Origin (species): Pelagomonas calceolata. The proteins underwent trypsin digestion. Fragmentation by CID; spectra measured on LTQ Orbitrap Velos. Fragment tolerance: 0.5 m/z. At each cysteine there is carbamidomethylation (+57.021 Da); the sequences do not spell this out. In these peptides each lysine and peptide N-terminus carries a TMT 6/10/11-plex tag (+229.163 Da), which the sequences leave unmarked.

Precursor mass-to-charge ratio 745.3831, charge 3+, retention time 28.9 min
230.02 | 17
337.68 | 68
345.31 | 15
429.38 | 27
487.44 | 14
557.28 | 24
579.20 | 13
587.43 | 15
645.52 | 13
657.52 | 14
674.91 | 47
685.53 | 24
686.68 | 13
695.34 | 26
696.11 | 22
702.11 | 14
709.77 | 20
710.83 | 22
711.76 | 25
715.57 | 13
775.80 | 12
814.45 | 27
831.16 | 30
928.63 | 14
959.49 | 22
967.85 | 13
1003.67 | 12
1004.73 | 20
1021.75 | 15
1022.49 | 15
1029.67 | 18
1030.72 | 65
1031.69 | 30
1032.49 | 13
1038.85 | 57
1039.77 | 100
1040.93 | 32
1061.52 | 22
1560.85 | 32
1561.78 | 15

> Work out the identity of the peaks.
337.68: y4^2+, 429.38: b2, 557.28: b3, 587.43: b8^2+, 657.52: y4-NH3 or a4, 674.91: y4, 685.53: b4, 686.68: b4 isotope, 702.11: y11-H2O^2+, 710.83: y11^2+, 775.80: y12^2+, 814.45: b5, 928.63: b6, 967.85: y15^2+, 1021.75: b15-H2O^2+, 1030.72: b15^2+, 1061.52: y8, 1560.85: b12, 1561.78: b12 isotope

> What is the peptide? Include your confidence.
AQQQENNMNGTDAAKR
ID confidence: confident